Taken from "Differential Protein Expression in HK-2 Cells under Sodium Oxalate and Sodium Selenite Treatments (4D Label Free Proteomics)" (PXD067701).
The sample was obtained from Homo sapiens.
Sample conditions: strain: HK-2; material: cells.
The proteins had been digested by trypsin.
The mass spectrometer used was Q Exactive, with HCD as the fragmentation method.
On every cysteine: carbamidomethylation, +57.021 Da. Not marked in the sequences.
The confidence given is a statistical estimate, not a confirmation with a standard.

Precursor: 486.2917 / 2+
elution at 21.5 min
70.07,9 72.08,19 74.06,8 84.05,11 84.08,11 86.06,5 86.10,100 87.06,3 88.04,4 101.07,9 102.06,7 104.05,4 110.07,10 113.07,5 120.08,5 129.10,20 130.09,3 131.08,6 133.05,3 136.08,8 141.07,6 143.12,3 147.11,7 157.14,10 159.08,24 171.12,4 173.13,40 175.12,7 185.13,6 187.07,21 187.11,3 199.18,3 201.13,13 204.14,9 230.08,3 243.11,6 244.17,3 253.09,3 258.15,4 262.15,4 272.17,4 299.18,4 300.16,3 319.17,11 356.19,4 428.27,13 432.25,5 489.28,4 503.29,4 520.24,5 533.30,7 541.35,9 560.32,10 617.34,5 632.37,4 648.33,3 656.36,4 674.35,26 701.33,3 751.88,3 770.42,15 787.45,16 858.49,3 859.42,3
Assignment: LAGGIAGAVSR
Estimated confidence: highly likely
Elemental formula: C41H74N14O13
Backbone bonds with an ion: 7 of 10
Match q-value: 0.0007
Residues whose order the peaks leave open: G7-V9
Fragment annotation: 72.08: imm. V, 86.10: imm. L/I, 157.14: a2, 175.12: y1, 185.13: b2, 262.15: y2, 299.18: b4, 489.28: y5, 560.32: y6, 770.42: y9-NH3, 787.45: y9, 858.49: y10